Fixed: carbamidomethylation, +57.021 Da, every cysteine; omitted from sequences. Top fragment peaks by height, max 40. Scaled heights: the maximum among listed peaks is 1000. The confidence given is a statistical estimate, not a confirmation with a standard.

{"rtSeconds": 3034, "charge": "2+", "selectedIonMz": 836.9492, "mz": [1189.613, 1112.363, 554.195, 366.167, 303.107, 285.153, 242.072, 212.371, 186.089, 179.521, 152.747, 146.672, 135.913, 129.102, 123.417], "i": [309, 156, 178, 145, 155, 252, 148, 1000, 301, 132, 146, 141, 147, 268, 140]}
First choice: ANVAKPGLVDDFEK(+42.01)K - 55%; alternatively something unlisted - 45%
Ions assigned:
- y(10), 1189.613
- b(2), 186.089
- y(1)-H2O, 129.102
- b(3), 285.153

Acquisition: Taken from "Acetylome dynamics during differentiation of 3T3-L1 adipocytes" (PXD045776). The origin of the sample is Mus musculus. Urea lysis, reduction, alkylation, trypsin digestion; acetyl-lysine peptide immunoaffinity enrichment (PTMScan kit); label-free nano-LC (C18, 170 min gradient) on Q Exactive HF, positive mode, data-dependent top 10 acquisition. Conditions of this sample: strain: 3T3-L1; material: differentiating adipocyte cells; extract: acetyl-lysine peptide immunoaffinity enrichment. Protease used: trypsin. Instrument for these spectra: Q Exactive HF.